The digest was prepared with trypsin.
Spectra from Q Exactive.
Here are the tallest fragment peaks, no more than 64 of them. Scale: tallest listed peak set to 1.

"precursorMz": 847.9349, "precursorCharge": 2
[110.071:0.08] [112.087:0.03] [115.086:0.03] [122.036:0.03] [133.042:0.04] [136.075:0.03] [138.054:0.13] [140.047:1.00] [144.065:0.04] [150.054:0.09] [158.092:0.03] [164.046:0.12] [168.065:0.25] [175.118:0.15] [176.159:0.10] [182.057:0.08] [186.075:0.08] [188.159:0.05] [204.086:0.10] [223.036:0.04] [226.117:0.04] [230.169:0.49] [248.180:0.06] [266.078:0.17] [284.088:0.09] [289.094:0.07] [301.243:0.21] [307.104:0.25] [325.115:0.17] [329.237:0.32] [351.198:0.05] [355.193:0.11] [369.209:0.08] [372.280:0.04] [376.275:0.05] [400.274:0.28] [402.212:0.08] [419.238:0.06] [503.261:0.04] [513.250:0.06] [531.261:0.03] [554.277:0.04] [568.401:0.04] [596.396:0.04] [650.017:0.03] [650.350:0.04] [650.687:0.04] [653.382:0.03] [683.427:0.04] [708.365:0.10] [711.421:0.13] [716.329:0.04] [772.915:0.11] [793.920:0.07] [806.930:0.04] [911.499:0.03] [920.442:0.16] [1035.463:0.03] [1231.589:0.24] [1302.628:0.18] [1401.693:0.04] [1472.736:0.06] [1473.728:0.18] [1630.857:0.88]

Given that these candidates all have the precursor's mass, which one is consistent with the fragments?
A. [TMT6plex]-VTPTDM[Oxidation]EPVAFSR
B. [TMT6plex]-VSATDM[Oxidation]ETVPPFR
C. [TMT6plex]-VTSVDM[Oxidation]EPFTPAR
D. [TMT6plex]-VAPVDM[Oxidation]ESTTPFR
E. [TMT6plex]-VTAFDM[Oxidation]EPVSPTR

Answer: D ([TMT6plex]-VAPVDM[Oxidation]ESTTPFR). Match counts for b and y ions: 2 for A, 3 for B, 2 for C, 7 for D and 2 for E.

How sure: high, 99%
Ion assignments: 175.118 -> y1 +R | 419.238 -> y3 +PF | 708.365 -> y6 +STT | 329.237 -> b1 +[TMT6plex]-V | 400.274 -> b2 +A | 596.396 -> b4 +PV | 711.421 -> b5 +D | 158.092 -> y1-NH3 | 402.212 -> y3-NH3 | 503.261 -> y4-NH3 | 920.442 -> y8-CH4SO | 1035.463 -> y9-CH4SO | 1231.589 -> y11-CH4SO | 1302.628 -> y12-CH4SO | 301.243 -> a1 | 372.280 -> a2 | 568.401 -> a4 | 683.427 -> a5 | 112.087 -> imm R-NH3 | 230.169 -> whole tag